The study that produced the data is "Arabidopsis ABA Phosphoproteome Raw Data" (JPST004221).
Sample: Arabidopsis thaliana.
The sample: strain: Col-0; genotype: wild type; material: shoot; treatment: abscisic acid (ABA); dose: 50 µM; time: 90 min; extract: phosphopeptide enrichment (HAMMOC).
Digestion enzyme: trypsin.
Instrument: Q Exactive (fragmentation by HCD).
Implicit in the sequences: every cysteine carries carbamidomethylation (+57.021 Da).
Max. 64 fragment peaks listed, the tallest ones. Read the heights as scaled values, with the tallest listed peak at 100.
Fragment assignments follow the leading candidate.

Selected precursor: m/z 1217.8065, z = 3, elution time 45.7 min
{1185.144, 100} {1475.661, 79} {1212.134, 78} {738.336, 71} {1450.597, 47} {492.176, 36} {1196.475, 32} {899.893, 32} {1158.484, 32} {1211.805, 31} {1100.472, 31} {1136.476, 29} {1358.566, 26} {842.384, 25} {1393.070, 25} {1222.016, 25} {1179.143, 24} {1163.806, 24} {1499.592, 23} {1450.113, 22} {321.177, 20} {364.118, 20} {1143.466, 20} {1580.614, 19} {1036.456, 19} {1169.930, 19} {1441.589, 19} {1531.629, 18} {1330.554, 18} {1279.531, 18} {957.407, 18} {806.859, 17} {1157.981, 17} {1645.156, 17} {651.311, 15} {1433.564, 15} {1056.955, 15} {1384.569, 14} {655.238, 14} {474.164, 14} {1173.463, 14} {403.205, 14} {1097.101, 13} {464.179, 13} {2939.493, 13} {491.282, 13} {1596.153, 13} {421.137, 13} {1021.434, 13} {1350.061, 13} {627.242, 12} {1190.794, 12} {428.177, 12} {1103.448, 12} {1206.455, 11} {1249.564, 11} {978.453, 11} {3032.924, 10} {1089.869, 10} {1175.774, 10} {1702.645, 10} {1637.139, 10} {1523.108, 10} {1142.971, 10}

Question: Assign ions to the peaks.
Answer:
mz,ion
321.177,y3+
364.118,b3+
421.137,b4+
428.177,b5-CH4SO+
464.179,a5+
474.164,b5-H2O+
491.282,y5+
492.176,b5+
627.242,a6+
651.311,y6+
655.238,b6+
738.336,y13++
806.859,y14++
842.384,y15++
899.893,y16++
957.407,y17++
1021.434,y18++
1056.955,y19++
1100.472,y20++
1136.476,y10+
1157.981,y21++
1158.484,y21++ isotope
1185.144,precursor-H3PO4+++
1196.475,precursor-CH4SO+++
1211.805,precursor-H2O+++
1212.134,precursor-NH3+++
1222.016,y22++
1249.564,y11+
1279.531,y23++
1350.061,y25-NH3++
1358.566,y25++
1393.070,y26-H3PO4++
1433.564,y26-NH3++
1475.661,y13+
1531.629,y28-H3PO4++
1580.614,y28++

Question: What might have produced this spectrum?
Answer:
- M[Oxidation]TDGAYNS[Phospho]GTDQDSAQDDAHPEISCTHCGISSK [95%]

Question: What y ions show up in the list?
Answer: y3, y5, y6, y10, y11, y13, y14, y15, y16, y17, y18, y19, y20, y21, y22, y23, y25 and y28.

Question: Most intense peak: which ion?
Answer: m/z 1185.144, ion precursor-H3PO4+++, the whole peptide after loss of phosphoric acid.